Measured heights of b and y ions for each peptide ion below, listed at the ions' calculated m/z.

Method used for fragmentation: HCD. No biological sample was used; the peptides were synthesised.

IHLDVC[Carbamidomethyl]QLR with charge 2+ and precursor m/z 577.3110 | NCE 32
<peaks>
903.472 = 100 (y7),
520.769 = 70 (y8 2+),
251.150 = 67 (b2),
790.388 = 52 (y6),
675.361 = 23 (y5),
364.234 = 12 (b3),
175.119 = 8 (y1),
576.292 = 7 (y4),
490.255 = 4 (b8 2+),
1040.531 = 3 (y8),
479.261 = 3 (b4),
416.262 = 1 (y3),
866.419 = 1 (b7),
578.330 = 1 (b5),
288.203 = 1 (y2),
738.360 = 1 (b6),
979.503 = 1 (b8)
</peaks>

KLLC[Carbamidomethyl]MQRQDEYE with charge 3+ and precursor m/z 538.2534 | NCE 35
<peaks>
148.060 = 100 (y1),
587.297 = 57 (b9 2+),
651.818 = 54 (b10 2+),
242.186 = 30 (b2),
311.124 = 19 (y2),
355.270 = 17 (b3),
733.350 = 8 (b11 2+),
515.301 = 8 (b4),
1302.629 = 6 (b10),
465.754 = 5 (b7 2+),
646.341 = 4 (b5)
</peaks>

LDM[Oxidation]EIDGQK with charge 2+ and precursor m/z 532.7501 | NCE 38
<peaks>
332.193 = 100 (y3),
447.220 = 70 (y4),
560.304 = 52 (y5),
689.346 = 51 (y6),
147.113 = 43 (y1),
229.118 = 37 (b2),
951.409 = 25 (y8),
505.196 = 18 (b4),
836.382 = 18 (y7),
376.154 = 15 (b3),
275.171 = 9 (y2),
418.695 = 4 (y7 2+),
618.280 = 1 (b5),
790.329 = 1 (b7),
733.307 = 1 (b6)
</peaks>

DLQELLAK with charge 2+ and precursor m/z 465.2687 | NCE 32
<peaks>
701.419 = 100 (y6),
573.361 = 68 (y5),
218.150 = 67 (y2),
331.234 = 42 (y3),
444.318 = 39 (y4),
229.118 = 36 (b2),
147.113 = 30 (y1),
357.177 = 8 (b3),
486.219 = 8 (b4),
351.213 = 3 (y6 2+),
599.304 = 3 (b5),
407.755 = 2 (y7 2+),
814.503 = 1 (y7),
712.388 = 1 (b6),
222.663 = 1 (y4 2+)
</peaks>

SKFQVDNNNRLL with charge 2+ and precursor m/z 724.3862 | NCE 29
<peaks>
1232.638 = 100 (y10),
858.443 = 92 (y7),
216.134 = 88 (b2),
957.511 = 78 (y8),
1085.570 = 67 (y9),
743.416 = 56 (y6),
363.203 = 41 (b3),
658.839 = 32 (b11 2+),
602.297 = 28 (b10 2+),
680.870 = 18 (y11 2+),
590.330 = 18 (b5),
491.261 = 16 (b4),
705.357 = 14 (b6),
629.373 = 12 (y5),
616.823 = 11 (y10 2+),
515.330 = 10 (y4),
401.287 = 7 (y3),
543.289 = 3 (y9 2+),
245.186 = 3 (y2),
819.400 = 2 (b7),
933.442 = 1 (b8),
132.102 = 1 (y1),
1047.485 = 1 (b9),
1203.587 = 1 (b10)
</peaks>

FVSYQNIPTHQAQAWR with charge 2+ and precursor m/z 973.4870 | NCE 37
<peaks>
1094.549 = 100 (y9),
247.144 = 13 (b2),
759.390 = 13 (y6),
1321.676 = 10 (y11),
334.176 = 10 (b3),
1207.633 = 8 (y10),
631.331 = 8 (y5),
896.449 = 7 (y7),
175.119 = 7 (y1),
1449.735 = 6 (y12),
432.235 = 4 (y3),
997.496 = 4 (y8),
560.294 = 4 (y4),
1050.526 = 4 (b9),
361.198 = 4 (y2),
547.778 = 3 (y9 2+),
1699.830 = 1 (y14)
</peaks>

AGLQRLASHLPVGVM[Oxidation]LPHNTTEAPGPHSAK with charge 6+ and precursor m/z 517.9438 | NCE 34
<peaks>
693.368 = 100 (y7),
347.188 = 96 (y7 2+),
467.764 = 53 (b9 2+),
596.315 = 39 (y6),
524.307 = 37 (b10 2+),
539.294 = 28 (y5),
722.352 = 22 (y14 2+),
930.457 = 22 (y18 2+),
797.463 = 21 (b8),
650.878 = 19 (b13 2+),
305.182 = 17 (y3),
764.405 = 16 (y8),
147.113 = 14 (y1),
129.066 = 14 (b2),
686.014 = 14 (y20 3+),
442.241 = 11 (y4),
382.706 = 11 (y8 2+),
270.150 = 10 (y5 2+),
934.522 = 10 (b9),
1047.606 = 10 (b10),
673.826 = 9 (y13 2+),
852.412 = 8 (y16 2+),
710.431 = 8 (b7),
700.412 = 7 (b14 2+),
994.495 = 6 (y10),
332.170 = 6 (y10 3+),
893.448 = 6 (y9),
572.833 = 6 (b11 2+),
1209.586 = 5 (y12),
1443.698 = 5 (y14),
218.150 = 5 (y2),
1095.543 = 5 (y11),
298.661 = 5 (y6 2+),
979.991 = 5 (y19 2+),
622.367 = 4 (b12 2+),
242.150 = 4 (b3),
548.275 = 4 (y11 2+),
639.394 = 4 (b6),
778.894 = 3 (y15 2+),
620.640 = 3 (y18 3+),
605.297 = 3 (y12 2+),
481.904 = 3 (y14 3+),
526.310 = 3 (b5),
516.289 = 2 (b15 3+),
653.663 = 2 (y19 3+),
497.751 = 2 (y10 2+),
312.179 = 1 (b9 3+),
349.873 = 1 (b10 3+)
</peaks>